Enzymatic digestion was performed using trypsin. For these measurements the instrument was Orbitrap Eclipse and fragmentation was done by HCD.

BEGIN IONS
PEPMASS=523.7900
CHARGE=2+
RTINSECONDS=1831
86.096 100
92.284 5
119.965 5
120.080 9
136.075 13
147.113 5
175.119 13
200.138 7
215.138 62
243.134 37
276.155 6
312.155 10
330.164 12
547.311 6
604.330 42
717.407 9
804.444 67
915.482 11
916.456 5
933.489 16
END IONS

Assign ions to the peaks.
* 147.113 = y1 +K
* 276.155 = y2 +E
* 547.311 = y5 +GTL
* 604.330 = y6 +G
* 717.407 = y7 +I
* 804.444 = y8 +S
* 933.489 = y9 +E
* 243.134 = b2 +IE
* 330.164 = b3 +S
* 915.482 = y9-18
* 916.456 = y9-17
* 312.155 = b3-18
* 215.138 = a2
* 86.096 = immonium L/I

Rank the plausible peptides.
IESIGGTLEK
Match probability: 0.99